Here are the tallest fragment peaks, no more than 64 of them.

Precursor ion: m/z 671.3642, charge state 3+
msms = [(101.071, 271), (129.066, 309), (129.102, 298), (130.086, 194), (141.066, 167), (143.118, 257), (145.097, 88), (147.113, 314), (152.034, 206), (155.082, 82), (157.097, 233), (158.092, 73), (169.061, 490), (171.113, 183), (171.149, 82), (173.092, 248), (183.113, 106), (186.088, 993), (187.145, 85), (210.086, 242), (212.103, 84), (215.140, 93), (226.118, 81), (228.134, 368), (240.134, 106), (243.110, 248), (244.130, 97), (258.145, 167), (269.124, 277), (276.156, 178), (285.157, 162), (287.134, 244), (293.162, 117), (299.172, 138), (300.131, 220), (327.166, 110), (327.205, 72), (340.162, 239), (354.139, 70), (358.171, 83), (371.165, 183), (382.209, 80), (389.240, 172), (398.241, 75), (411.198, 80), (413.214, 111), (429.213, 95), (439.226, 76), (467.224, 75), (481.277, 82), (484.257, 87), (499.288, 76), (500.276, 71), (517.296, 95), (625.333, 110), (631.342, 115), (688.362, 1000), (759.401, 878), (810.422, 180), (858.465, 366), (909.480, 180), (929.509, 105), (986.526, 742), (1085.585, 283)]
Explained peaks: 147.113 = y1 +K; 276.156 = y2 +E; 389.240 = y3 +I; 517.296 = y4 +Q; 631.342 = y5 +N; 688.362 = y6 +G; 759.401 = y7 +A; 858.465 = y8 +V; 929.509 = y9 +A; 986.526 = y10 +G; 1085.585 = y11 +V; 186.088 = b2 +GQ; 287.134 = b3 +T; 358.171 = b4 +A; 429.213 = b5 +A; 129.102 = y1-H2O; 130.086 = y1-NH3; 258.145 = y2-H2O; 499.288 = y4-H2O; 500.276 = y4-NH3; 169.061 = b2-NH3; 269.124 = b3-H2O; 340.162 = b4-H2O; 411.198 = b5-H2O; 625.333 = b7-H2O; 909.480 = b11-H2O; 158.092 = a2; 129.066 = internal GA; 143.118 = internal IG-CO; 145.097 = internal TA-CO; 155.082 = internal TA-H2O; 157.097 = internal VG; 171.113 = internal IG; 173.092 = internal TA; 187.145 = internal TI-CO; 215.140 = internal TI; 226.118 = internal TAA-H2O; 228.134 = internal IGG; 243.110 = internal NQ; 244.130 = internal TAA; 285.157 = internal GGAV; 299.172 = internal IGGA; 300.131 = internal GNQ; 327.205 = internal GAVV; 371.165 = internal AGNQ; 413.214 = internal GNQI; 101.071 = Imm-Q
Possible sequences:
1) GQTAATIGGAVVGAVAGNQIEK	99%
Mods: none | Elemental formula: C85H146N26O30 | Monoisotopic mass: 2011.0698 Da | Mass error: +0.5 ppm | Bonds covered: 15 of 21 | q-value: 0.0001 | Protein: Glycine zipper 2TM domain-containing protein (H16_A0946, Q0KD30) | Position in protein: 96-117 | Taxon: Cupriavidus necator | Residues the ladder does not order: G1-Q2, T6-V11

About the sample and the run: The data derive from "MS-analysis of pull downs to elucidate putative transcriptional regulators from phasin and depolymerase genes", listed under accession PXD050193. Sample species: Cupriavidus necator H16. Conditions of this sample: strain: Re2058/pCB113 (derived from H16); material: promoter pull-down eluate from crude protein extract; medium: mineral salts medium with canola oil and urea; treatment: promoter DNA pull-down. The proteins underwent trypsin digestion. Analysis was carried out on Q Exactive HF. Fragments with a clear isotope pattern were recalculated as singly charged ions.